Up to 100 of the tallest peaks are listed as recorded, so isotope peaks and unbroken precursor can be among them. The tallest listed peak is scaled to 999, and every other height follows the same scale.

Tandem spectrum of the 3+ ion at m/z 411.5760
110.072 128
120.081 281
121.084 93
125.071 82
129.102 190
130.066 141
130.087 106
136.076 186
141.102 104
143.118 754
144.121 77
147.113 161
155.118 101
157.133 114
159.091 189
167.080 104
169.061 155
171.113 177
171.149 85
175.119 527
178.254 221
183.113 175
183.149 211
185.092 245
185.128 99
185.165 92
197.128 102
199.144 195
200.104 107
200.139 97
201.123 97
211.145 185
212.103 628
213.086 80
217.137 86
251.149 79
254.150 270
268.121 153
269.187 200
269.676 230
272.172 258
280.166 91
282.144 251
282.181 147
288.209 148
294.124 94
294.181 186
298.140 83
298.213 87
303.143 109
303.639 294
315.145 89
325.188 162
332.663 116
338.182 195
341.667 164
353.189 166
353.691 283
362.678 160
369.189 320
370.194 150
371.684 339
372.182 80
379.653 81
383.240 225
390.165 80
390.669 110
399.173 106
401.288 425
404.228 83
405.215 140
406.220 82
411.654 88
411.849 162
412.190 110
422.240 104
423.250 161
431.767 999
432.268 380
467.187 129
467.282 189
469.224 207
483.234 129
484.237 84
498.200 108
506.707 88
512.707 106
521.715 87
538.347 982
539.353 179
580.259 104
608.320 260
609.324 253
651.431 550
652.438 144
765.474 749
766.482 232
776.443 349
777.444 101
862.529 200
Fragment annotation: 175.119 -> y1 +R; 401.288 -> y3 +LL; 538.347 -> y4 +H; 269.676 -> y4++; 651.431 -> y5 +I; 765.474 -> y6 +N; 383.240 -> y6++; 862.529 -> y7 +P; 431.767 -> y7++; 467.282 -> y8++ +A; 423.250 -> y7-NH3++; 169.061 -> b2-H2O; 282.144 -> b3-H2O; 282.181 -> int. LAP; 325.188 -> int. PNI; 110.072 -> immonium H; 432.268 -> y7++ isotope; 539.353 -> y4 isotope; 652.438 -> y5 isotope; 766.482 -> y6 isotope
Best hit: EGLAPNIHLLR
Conf.: 99%
Mods: none
Molecular formula: C55H93N17O15
Calculated mass: 1231.7037 Da
Mass error: +2.0 ppm
Backbone bonds with an ion: 7 of 10
Precursor neutral mass: 1231.706 Da
Order taken from the database: E1-L3

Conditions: Sampled organism(s): Moorella thermoacetica ATCC 39073. Experimental condition: strain: ATCC 39073. The sample was digested using trypsin. Measured on Orbitrap Fusion Lumos (HCD).